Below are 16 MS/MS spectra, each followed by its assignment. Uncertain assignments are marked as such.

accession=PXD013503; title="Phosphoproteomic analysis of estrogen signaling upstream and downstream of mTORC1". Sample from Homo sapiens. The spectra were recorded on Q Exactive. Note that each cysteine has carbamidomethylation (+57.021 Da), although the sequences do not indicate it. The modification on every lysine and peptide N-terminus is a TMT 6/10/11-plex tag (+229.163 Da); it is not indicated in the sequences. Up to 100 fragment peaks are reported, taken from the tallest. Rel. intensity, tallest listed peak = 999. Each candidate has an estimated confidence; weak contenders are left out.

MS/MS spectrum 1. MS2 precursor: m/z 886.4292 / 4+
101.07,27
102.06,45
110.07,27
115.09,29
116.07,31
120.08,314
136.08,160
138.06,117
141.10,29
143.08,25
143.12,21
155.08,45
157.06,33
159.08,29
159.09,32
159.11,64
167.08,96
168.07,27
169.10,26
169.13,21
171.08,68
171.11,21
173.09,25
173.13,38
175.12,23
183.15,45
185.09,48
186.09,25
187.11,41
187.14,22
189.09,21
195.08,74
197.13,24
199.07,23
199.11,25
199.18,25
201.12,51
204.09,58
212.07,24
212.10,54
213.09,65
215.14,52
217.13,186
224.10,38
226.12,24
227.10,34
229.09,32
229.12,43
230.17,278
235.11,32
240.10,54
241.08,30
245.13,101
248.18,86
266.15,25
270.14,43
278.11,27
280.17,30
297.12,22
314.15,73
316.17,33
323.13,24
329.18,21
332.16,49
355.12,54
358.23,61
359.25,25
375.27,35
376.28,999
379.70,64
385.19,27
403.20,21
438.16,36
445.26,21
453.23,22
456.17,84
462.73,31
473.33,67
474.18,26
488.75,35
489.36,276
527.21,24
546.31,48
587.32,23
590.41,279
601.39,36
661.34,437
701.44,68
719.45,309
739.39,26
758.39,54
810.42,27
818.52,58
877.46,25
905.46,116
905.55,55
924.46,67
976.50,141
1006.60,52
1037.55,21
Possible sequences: not identified
Neutral mass: 3541.688 Da

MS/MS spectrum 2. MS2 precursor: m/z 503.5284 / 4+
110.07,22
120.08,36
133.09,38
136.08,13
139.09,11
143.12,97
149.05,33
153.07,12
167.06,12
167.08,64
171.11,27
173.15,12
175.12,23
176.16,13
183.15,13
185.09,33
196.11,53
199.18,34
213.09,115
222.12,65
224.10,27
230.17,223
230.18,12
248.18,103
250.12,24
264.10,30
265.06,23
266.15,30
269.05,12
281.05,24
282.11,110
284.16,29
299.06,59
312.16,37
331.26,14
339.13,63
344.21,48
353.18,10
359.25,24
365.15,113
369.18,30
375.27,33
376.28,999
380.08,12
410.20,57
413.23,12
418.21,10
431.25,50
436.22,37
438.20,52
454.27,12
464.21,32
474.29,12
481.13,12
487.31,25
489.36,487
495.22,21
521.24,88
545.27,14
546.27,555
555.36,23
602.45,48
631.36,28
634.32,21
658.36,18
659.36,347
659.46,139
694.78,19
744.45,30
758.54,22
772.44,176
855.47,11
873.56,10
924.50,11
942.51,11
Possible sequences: unidentified
Neutral mass: 2010.084 Da

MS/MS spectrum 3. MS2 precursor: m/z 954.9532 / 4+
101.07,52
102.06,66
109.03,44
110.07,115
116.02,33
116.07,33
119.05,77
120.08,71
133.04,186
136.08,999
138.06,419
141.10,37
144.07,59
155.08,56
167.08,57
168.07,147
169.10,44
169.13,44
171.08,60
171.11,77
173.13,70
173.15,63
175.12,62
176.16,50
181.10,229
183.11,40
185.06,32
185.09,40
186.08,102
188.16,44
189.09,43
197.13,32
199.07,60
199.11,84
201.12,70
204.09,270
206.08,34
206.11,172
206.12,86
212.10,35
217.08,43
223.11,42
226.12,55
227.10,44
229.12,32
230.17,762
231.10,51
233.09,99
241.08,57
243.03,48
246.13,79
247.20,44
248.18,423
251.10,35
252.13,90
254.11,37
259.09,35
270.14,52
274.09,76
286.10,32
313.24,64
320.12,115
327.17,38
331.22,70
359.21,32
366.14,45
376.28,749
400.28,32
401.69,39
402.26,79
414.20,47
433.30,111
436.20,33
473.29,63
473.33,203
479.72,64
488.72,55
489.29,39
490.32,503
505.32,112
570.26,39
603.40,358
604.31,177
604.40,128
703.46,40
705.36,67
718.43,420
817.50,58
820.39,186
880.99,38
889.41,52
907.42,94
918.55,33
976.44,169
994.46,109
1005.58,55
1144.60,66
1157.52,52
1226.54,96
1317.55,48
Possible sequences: unidentified
Neutral mass: 3815.784 Da

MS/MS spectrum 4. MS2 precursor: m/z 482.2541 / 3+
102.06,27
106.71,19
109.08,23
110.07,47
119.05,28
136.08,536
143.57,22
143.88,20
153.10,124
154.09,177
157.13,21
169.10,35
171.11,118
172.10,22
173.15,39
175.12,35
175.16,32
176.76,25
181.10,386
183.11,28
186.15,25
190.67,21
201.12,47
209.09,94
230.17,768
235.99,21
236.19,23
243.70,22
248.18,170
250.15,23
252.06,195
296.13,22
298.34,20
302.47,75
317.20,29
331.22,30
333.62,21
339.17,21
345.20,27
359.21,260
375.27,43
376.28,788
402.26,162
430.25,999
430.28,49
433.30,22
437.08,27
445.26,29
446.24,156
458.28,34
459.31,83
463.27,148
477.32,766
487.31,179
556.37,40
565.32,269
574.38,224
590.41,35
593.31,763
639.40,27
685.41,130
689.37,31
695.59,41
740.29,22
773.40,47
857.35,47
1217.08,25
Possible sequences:
  EAYPT(ph)PTK (near certain, 99%)
Modifications: phosphorylation on T5
Cleavages seen: 6 of 7
Neutral mass: 1443.740 Da
Order not shown by the fragments: P4-T5
Assignments: {"102.06": "imm E", "136.08": "imm Y", "230.17": "intact tag", "331.22": "a1", "339.17": "y6 3+", "359.21": "b1", "376.28": "y1", "402.26": "a2", "430.25": "b2", "459.31": "y2-H2O", "477.32": "y2", "556.37": "y3-H2O", "565.32": "a3", "574.38": "y3", "593.31": "b3", "773.40": "b5-H3PO4"}

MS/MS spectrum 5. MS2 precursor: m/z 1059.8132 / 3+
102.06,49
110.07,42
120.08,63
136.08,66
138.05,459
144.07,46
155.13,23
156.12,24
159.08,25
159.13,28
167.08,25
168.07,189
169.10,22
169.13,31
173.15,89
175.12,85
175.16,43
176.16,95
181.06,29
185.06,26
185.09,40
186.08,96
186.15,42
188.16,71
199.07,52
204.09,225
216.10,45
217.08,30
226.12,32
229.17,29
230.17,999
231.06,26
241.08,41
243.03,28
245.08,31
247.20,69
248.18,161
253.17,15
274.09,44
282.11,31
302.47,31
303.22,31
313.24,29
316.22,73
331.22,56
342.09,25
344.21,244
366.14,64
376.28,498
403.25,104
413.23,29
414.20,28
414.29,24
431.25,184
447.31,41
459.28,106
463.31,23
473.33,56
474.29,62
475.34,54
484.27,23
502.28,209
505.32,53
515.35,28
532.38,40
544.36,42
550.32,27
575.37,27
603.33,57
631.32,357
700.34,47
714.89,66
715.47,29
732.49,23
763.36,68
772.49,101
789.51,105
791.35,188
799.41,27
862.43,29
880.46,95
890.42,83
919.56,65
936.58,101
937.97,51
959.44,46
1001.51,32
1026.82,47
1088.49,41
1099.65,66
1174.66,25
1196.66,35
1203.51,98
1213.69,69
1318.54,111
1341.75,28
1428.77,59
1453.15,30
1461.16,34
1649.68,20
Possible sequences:
  NSAECVS(ph)EDDTTESQNYFGSLRK via the M+2 peak (near certain, 99%)
Modifications: phosphorylation on S7
Cleavages seen: 17 of 22
Neutral mass: 3176.418 Da (M+2 peak)
Order not shown by the fragments: S7-D9, T11-E13, S20-L21
Assignments: {"102.06": "imm E", "120.08": "imm F", "136.08": "imm Y", "159.08": "int. SA", "199.07": "int. DT-H2O", "216.10": "int. SQ", "217.08": "int. DT", "230.17": "intact tag", "231.06": "int. DD", "245.08": "int. ED", "316.22": "a1", "344.21": "b1", "376.28": "y1", "403.25": "a2", "413.23": "b2-H2O", "431.25": "b2", "474.29": "a3", "484.27": "b3-H2O", "502.28": "b3", "515.35": "y2-NH3", "532.38": "y2", "550.32": "y7 2+", "603.33": "a4", "631.32": "b4", "714.89": "y10 2+", "715.47": "y4-NH3", "732.49": "y4", "763.36": "a5", "772.49": "y5-NH3", "789.51": "y5", "791.35": "b5", "862.43": "a6", "880.46": "y13 2+", "890.42": "b6", "919.56": "y6-NH3", "936.58": "y6", "937.97": "y14 2+", "959.44": "b7-H3PO4", "1088.49": "b8-H3PO4", "1099.65": "y7", "1196.66": "y8-NH3", "1203.51": "b9-H3PO4", "1213.69": "y8", "1318.54": "b10-H3PO4", "1341.75": "y9", "1428.77": "y10", "1649.68": "b13-H3PO4"}

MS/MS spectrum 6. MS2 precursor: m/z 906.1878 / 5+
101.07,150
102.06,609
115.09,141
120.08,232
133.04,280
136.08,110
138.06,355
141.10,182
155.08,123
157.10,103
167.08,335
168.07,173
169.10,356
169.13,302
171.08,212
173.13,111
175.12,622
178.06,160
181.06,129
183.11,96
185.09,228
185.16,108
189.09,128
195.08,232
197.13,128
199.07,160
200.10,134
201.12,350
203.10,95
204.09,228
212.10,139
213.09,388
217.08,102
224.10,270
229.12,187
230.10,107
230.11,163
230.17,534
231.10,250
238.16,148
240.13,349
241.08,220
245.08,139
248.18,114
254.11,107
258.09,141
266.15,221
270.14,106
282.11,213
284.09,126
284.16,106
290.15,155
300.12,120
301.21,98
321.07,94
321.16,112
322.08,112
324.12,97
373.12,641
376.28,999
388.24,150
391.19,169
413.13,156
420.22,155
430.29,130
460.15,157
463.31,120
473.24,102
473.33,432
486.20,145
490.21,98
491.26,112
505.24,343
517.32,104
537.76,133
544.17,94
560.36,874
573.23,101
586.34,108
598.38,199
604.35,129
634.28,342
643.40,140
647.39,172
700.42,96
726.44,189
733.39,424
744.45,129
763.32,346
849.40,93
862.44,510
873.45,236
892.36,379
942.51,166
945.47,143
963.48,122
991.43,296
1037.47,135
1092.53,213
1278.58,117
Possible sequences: no reliable match
Neutral mass: 4525.903 Da

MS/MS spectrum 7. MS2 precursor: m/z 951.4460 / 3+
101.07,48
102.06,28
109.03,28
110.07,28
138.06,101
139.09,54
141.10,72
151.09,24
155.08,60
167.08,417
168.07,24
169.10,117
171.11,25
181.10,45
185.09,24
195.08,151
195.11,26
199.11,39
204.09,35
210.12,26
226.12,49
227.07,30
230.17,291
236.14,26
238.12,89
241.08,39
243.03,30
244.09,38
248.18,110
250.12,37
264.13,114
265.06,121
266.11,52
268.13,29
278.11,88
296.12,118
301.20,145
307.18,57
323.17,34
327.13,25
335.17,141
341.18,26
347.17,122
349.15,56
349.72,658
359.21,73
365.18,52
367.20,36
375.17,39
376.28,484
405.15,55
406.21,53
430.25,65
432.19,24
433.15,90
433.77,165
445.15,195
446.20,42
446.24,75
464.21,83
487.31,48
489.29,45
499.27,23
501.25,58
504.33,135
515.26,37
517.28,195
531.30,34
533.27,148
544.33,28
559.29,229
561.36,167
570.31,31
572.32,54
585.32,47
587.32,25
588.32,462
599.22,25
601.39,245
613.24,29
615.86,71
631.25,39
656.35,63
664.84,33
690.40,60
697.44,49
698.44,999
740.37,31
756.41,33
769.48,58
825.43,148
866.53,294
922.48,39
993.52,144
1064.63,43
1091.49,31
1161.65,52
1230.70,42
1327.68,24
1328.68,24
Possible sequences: no peptide assigned
Neutral mass: 2851.316 Da

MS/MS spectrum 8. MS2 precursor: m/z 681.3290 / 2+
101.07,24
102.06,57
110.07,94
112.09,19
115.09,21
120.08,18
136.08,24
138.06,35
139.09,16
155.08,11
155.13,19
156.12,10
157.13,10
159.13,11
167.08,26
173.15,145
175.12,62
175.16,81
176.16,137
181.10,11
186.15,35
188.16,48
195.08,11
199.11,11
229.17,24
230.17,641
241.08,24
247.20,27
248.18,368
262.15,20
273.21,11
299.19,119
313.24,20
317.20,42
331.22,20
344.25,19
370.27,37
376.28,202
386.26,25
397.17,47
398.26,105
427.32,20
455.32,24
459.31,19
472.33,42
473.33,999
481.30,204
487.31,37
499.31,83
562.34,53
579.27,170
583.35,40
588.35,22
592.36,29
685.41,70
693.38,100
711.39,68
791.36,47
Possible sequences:
  S(ph)VT(ph)PDPK (near certain, 99%)
Modifications: phosphorylation on S1 and phosphorylation on T3
Cleavages seen: 5 of 6
Neutral mass: 1360.643 Da
Order not shown by the fragments: V2-T3
Assignments: {"230.17": "intact tag", "376.28": "y1", "397.17": "b1", "398.26": "b2-H3PO4", "455.32": "y2-H2O", "473.33": "y2", "579.27": "b3-H3PO4", "588.35": "y3", "685.41": "y4", "791.36": "b5-H3PO4"}

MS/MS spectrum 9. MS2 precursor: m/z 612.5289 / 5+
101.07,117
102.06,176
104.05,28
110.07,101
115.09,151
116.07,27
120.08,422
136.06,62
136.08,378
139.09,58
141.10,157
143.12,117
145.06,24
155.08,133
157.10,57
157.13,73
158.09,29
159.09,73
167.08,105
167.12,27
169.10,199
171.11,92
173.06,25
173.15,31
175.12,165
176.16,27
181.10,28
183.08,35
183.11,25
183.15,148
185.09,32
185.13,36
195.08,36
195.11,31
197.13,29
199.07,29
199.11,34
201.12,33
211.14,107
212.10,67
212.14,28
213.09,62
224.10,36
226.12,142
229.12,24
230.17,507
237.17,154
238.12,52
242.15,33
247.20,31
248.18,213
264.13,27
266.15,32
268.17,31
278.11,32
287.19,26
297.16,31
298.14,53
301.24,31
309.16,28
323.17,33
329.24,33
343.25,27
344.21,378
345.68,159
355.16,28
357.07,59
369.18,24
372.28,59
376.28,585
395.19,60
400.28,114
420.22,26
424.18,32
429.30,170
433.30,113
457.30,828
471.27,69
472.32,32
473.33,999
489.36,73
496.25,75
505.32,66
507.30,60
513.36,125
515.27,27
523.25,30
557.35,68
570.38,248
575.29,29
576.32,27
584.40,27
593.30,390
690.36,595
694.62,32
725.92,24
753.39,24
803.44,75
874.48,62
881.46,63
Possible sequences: not identified
Neutral mass: 3057.608 Da

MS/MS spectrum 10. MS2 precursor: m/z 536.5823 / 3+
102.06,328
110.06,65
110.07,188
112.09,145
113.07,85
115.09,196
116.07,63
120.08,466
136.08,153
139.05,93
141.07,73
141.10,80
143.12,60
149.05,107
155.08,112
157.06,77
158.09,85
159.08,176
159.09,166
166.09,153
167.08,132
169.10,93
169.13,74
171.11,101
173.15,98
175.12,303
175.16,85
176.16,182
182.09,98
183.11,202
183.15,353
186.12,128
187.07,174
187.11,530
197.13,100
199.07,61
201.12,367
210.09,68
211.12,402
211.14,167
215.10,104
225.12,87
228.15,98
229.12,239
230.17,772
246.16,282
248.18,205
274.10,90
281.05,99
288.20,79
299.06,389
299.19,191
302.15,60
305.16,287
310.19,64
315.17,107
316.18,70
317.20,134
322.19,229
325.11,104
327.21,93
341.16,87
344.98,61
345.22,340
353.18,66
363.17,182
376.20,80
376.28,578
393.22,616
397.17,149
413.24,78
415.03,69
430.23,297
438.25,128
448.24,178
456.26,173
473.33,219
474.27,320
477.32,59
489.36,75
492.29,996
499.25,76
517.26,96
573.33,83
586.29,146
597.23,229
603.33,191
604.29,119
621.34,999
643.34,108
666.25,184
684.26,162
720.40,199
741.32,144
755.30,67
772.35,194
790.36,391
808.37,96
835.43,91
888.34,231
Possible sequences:
  SMS(ph)SADVEVARF (likely, 65%)
  SMSS(ph)ADVEVARF (long shot, 15%)
  S(ph)MSSADVEVARF (long shot, 15%)
Neutral mass: 1606.725 Da
Assignments (best match): {"102.06": "imm E", "112.09": "imm R-NH3", "120.08": "imm F", "166.09": "y1", "230.17": "intact tag", "274.10": "int. SAD", "305.16": "y2-NH3", "317.20": "b1", "322.19": "y2", "327.21": "int. VAR", "376.20": "y3-NH3", "393.22": "y3", "430.23": "b2-H2O", "448.24": "b2", "456.26": "int. EVAR", "492.29": "y4", "517.26": "b3-H3PO4", "597.23": "b3-H2O", "603.33": "y5-H2O", "604.29": "b4-H3PO4", "621.34": "y5", "684.26": "b4-H2O", "720.40": "y6", "755.30": "b5-H2O", "790.36": "b6-H3PO4", "835.43": "y7", "888.34": "b6"}

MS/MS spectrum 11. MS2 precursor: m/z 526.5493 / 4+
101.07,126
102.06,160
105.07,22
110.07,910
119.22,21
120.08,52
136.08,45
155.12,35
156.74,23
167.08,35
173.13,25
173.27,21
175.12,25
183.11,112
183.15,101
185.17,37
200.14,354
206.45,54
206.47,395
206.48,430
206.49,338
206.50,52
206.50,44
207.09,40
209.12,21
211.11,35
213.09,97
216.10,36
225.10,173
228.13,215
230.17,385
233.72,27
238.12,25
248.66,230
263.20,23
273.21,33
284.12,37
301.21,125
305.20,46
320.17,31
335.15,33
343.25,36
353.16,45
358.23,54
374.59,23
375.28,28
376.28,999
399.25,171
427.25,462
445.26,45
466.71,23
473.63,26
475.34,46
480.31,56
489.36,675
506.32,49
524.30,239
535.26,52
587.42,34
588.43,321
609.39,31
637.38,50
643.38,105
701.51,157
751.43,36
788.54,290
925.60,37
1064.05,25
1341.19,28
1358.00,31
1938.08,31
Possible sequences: no confident match
Neutral mass: 2102.168 Da

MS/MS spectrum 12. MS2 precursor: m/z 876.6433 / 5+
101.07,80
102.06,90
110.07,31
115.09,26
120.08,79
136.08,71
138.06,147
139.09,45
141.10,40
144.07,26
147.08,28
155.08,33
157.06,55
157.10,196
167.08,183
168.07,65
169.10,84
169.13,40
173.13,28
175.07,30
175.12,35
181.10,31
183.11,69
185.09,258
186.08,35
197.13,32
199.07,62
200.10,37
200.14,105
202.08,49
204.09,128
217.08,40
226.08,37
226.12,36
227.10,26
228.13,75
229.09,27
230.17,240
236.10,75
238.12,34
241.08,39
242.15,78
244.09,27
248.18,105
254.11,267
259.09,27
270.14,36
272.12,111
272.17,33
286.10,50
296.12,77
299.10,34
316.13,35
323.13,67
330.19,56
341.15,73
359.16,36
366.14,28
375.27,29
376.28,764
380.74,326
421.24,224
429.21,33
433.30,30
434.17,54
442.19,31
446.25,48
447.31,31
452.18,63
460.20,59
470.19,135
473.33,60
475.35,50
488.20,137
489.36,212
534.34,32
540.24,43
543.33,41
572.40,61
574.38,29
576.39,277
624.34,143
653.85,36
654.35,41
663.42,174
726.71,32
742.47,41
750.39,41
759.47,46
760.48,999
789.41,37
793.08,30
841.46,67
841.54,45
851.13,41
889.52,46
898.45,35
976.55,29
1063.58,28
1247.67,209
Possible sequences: unassigned
Neutral mass: 4378.180 Da

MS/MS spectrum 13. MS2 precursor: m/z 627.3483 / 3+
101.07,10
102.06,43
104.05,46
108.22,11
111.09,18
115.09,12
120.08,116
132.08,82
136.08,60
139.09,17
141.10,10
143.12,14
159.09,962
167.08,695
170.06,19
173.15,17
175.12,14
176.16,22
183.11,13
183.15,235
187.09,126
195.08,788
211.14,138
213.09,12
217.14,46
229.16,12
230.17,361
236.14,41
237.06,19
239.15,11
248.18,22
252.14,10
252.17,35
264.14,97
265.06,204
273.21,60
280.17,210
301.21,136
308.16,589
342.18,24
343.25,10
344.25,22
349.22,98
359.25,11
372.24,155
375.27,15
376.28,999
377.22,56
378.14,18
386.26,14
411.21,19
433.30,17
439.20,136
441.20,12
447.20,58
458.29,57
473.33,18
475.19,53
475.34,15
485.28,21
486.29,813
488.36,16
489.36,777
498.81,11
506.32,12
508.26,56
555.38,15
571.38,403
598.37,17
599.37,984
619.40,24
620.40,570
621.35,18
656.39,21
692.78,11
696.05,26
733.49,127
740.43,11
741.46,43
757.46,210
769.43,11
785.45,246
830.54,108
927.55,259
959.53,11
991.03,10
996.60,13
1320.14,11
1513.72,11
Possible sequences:
  AANLWPS(ph)PLMIK via the M+1 peak (near certain, 99%)
Modifications: phosphorylation on S7
Cleavages seen: 10 of 11
Neutral mass: 1879.023 Da (M+1 peak)
Order not shown by the fragments: P6-S7
Assignments: {"104.05": "imm M", "159.09": "imm W", "183.15": "int. PL-CO", "211.14": "int. PL", "230.17": "intact tag", "237.06": "int. PS(ph)-CO", "265.06": "int. PS(ph)", "273.21": "a1", "301.21": "b1", "342.18": "int. PLM", "344.25": "a2", "359.25": "y1-NH3", "372.24": "b2", "376.28": "y1", "378.14": "int. S(ph)PL", "458.29": "a3", "475.19": "int. PS(ph)PL", "486.29": "b3", "489.36": "y2", "498.81": "y7-H3PO4 2+", "571.38": "a4", "599.37": "b4", "620.40": "y3", "733.49": "y4", "757.46": "a5", "785.45": "b5", "830.54": "y5", "996.60": "y7-H3PO4"}

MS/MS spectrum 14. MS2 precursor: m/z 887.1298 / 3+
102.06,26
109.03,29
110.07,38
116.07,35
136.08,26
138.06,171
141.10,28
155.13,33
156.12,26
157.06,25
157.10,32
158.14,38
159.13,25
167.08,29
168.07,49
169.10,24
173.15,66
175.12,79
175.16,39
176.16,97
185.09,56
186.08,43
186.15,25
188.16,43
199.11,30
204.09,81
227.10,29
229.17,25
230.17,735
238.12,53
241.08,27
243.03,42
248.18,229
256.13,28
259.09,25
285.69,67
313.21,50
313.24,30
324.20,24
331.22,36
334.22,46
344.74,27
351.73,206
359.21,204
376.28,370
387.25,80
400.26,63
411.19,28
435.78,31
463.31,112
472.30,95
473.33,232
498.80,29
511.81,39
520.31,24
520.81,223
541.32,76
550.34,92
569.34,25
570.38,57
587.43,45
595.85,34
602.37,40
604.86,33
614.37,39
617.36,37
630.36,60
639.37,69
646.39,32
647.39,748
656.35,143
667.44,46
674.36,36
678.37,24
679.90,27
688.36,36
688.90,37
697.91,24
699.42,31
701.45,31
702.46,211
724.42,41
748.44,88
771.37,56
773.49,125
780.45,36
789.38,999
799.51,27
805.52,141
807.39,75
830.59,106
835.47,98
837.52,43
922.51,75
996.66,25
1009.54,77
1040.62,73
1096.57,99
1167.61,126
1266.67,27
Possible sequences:
  KDAPTS(ph)PASVASSSSTPSSK (very likely, 90%)
  KDAPT(ph)SPASVASSSSTPSSK (long shot, 10%)
Modifications: phosphorylation on S6
Cleavages seen: 15 of 19
Neutral mass: 2658.368 Da
Order not shown by the fragments: T5-S9
Assignments (best match): {"230.17": "intact tag", "238.12": "int. PAS-H2O", "256.13": "int. PAS", "324.20": "y4 2+", "351.73": "b2 2+", "376.28": "y1", "387.25": "b3 2+", "435.78": "b4 2+", "463.31": "y2", "520.81": "b6-H3PO4 2+", "550.34": "y3", "569.34": "b7-H3PO4 2+", "587.43": "b1", "604.86": "b8-H3PO4 2+", "630.36": "y4-NH3", "647.39": "y4", "688.36": "b9-H2O 2+", "697.91": "b10-H3PO4 2+", "702.46": "b2", "748.44": "y5", "773.49": "b3", "835.47": "y6", "922.51": "y7", "1009.54": "y8", "1040.62": "b6-H3PO4", "1096.57": "y9", "1167.61": "y10", "1266.67": "y11"}

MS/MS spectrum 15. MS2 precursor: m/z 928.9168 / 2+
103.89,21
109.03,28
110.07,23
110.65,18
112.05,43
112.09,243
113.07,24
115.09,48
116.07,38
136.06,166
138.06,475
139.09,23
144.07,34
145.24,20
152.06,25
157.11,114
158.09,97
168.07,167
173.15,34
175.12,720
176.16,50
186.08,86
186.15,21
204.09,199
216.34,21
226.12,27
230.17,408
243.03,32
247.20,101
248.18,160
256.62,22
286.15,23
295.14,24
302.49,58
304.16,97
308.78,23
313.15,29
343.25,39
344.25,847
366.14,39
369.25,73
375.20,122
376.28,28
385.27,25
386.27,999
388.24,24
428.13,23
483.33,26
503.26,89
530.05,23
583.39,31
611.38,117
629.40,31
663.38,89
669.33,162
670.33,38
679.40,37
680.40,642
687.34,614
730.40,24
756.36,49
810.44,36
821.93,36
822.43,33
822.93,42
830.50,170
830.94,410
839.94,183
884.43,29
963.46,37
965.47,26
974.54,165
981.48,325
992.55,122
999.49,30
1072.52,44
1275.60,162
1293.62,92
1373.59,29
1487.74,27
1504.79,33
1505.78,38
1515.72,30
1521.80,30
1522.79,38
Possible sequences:
  RPQS(ph)PGAS(ph)PSQAER (very likely, 95%)
Modifications: phosphorylation on S4 and phosphorylation on S8
Cleavages seen: 8 of 13
Neutral mass: 1855.819 Da
Order not shown by the fragments: S4-S8, P9-S10
Assignments: {"112.09": "imm R-NH3", "157.11": "y1-H2O", "158.09": "y1-NH3", "175.12": "y1", "226.12": "int. PQ", "230.17": "intact tag", "286.15": "y2-H2O", "295.14": "int. PSQ-H2O", "304.16": "y2", "313.15": "int. PSQ", "375.20": "y3", "386.27": "b1", "483.33": "b2", "503.26": "y4", "583.39": "a3", "611.38": "b3", "669.33": "y6-H2O", "670.33": "y6-H2O M+1", "680.40": "b4-H3PO4", "687.34": "y6", "756.36": "y7-H3PO4", "884.43": "y9-H3PO4", "981.48": "y10-H3PO4", "1072.52": "b8-H3PO4", "1373.59": "y13-H3PO4"}

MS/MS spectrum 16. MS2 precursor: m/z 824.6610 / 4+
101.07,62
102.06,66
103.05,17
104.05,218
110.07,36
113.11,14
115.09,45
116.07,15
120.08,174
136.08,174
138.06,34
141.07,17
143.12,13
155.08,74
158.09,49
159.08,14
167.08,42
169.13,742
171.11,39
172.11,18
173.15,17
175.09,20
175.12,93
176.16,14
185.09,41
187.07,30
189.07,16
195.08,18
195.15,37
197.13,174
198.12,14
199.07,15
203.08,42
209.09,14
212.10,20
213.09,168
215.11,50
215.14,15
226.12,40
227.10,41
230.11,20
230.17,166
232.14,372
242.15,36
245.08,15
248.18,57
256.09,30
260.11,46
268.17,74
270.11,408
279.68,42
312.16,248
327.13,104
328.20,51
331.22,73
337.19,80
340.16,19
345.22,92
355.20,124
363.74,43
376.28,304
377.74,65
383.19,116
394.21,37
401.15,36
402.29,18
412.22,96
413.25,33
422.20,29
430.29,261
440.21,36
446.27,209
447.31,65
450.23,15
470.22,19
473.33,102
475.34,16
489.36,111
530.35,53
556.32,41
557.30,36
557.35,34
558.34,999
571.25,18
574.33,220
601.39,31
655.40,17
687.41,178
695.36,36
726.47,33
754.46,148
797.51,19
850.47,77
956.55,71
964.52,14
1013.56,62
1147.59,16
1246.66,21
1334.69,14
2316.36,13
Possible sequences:
  TVQPVAMGPDGLPVDASSVS(ph)NNYIQTLGR (likely, 80%)
  TVQPVAMGPDGLPVDASS(ph)VSNNYIQTLGR (long shot, 10%)
  TVQPVAMGPDGLPVDAS(ph)SVSNNYIQTLGR (long shot, 10%)
Neutral mass: 3294.615 Da
Assignments (best match): {"101.07": "imm Q", "104.05": "imm M", "136.08": "imm Y", "141.07": "int. AS-H2O", "143.12": "int. VA-CO", "155.08": "int. GP", "158.09": "y1-NH3", "159.08": "int. AS", "169.13": "int. PV-CO", "171.11": "int. VA", "175.09": "int. AM-CO", "175.12": "y1", "185.09": "int. PD-CO", "187.07": "int. DA", "189.07": "int. MG", "197.13": "int. PV", "198.12": "int. QP-CO", "203.08": "int. AM", "212.10": "int. QT-H2O", "213.09": "int. PD", "215.11": "y2-NH3", "215.14": "int. TL", "226.12": "int. QP", "230.11": "int. QT", "230.17": "intact tag", "232.14": "y2", "242.15": "int. IQ", "260.11": "int. AMG", "268.17": "int. PVA", "270.11": "int. GPD", "312.16": "int. PVD", "327.13": "int. GPDG", "328.20": "y3-NH3", "331.22": "b1", "345.22": "y3", "383.19": "int. PDGL", "401.15": "int. MGPD", "402.29": "a2", "430.29": "b2", "446.27": "y4", "470.22": "int. PVDAS", "530.35": "a3", "556.32": "y5-H2O", "557.30": "y5-NH3", "558.34": "b3", "574.33": "y5", "655.40": "b4", "687.41": "y6", "726.47": "a5", "754.46": "b5", "850.47": "y7", "956.55": "b7", "964.52": "y8", "1013.56": "b8", "1147.59": "y10-H3PO4", "1246.66": "y11-H3PO4"}